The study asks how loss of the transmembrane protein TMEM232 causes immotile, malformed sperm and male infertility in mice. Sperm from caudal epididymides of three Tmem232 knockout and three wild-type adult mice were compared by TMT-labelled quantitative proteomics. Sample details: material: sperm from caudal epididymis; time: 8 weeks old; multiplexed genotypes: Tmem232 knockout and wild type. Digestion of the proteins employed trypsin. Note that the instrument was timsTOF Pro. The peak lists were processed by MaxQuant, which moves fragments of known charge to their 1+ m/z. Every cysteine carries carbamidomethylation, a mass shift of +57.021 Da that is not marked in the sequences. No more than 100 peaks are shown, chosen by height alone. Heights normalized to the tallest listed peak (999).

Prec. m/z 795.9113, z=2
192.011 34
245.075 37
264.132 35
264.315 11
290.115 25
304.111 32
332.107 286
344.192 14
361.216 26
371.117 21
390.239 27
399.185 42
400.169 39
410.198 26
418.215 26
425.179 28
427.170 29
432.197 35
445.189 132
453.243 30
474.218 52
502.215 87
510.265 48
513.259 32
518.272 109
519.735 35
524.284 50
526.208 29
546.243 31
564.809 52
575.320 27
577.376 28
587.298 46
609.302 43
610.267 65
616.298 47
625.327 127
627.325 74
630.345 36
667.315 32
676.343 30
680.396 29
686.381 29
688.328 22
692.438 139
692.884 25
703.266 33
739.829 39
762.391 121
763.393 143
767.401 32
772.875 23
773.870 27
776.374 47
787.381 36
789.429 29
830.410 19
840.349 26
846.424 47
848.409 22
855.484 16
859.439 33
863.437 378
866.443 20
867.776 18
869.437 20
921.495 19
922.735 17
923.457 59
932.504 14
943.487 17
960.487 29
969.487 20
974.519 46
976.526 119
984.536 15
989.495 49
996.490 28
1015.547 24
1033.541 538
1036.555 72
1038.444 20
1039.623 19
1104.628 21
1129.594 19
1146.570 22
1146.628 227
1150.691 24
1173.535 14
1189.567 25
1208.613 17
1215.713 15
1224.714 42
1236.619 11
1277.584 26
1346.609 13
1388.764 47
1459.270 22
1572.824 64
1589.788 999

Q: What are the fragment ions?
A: y3 +SVR (361.216) | y4 +Y (524.284) | y5 +T (625.327) | y6 +H (762.391) | y7 +T (863.437) | y8 +L (976.526) | y9 +G (1033.541) | y10 +L (1146.628) | y12 +EL (1388.764) | b3 +SDE (332.107) | b4 +L (445.189) | y3-NH3 (344.192) | y7-NH3 (846.424) | y9-H2O (1015.547) | y10-NH3 (1129.594) | y10-H2O^2 (564.809) | a3 (304.111) | precursor-NH3^2 (787.381) | int. LTHT (453.243)

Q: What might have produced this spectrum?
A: SDELLGLTHTYSVR
Est. probability: 0.99
Competing matches: none found

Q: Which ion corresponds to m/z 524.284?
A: Assignment for m/z 524.284: y4, i.e. the last 4 residues (YSVR), charge 1+.

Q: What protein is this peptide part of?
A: Transmembrane 9 superfamily member 1 (Tm9sf1, Q9DBU0), residues 194 to 207.

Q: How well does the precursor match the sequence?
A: From the calculated m/z, 795.9097, an error of +2.0 ppm follows.

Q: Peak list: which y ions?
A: y3, y4, y5, y6, y7, y8, y9, y10 and y12.